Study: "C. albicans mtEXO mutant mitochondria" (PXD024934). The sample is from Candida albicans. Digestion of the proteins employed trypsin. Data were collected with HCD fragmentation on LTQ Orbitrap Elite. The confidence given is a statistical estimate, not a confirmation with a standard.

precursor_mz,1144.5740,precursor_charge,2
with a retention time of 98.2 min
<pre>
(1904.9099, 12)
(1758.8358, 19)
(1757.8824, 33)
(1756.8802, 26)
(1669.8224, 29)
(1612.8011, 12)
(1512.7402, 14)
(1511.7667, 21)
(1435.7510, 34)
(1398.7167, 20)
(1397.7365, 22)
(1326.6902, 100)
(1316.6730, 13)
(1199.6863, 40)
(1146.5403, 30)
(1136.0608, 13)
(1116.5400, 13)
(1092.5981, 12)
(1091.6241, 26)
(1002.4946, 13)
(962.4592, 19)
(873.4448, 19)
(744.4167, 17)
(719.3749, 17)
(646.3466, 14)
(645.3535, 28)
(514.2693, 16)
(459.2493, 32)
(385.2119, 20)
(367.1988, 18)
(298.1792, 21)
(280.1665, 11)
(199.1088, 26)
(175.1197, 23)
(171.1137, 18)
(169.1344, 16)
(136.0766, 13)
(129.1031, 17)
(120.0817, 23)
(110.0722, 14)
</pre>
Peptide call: TPVSFSGTNAPLNEEVSVHFR
Confidence in the match: very high, 99%
Theoretical neutral mass: 2287.1233 Da
Matched intensity: 67%
Cleavages seen: 16 of 20
Taxon: Candida albicans
Observed mass: 2287.133 Da
Stretches of unproven order: T1-P2, P11-L12, S17-V18, H19-F20
Peak labels: 175.1197 y1, 459.2493 y3, 645.3535 y5, 744.4167 y6, 873.4448 y7, 1002.4946 y8, 1116.5400 y9, 1326.6902 y11, 1397.7365 y12, 1511.7667 y13, 1612.8011 y14, 1669.8224 y15, 1756.8802 y16, 199.1088 b2, 298.1792 b3, 385.2119 b4, 962.4592 b10, 280.1665 b3-H2O, 367.1988 b4-H2O, 514.2693 b5-H2O, 171.1137 a2, 1136.0608 precursor-NH3++, 110.0722 imm(H), 120.0817 imm(F), 1757.8824 y16 isotope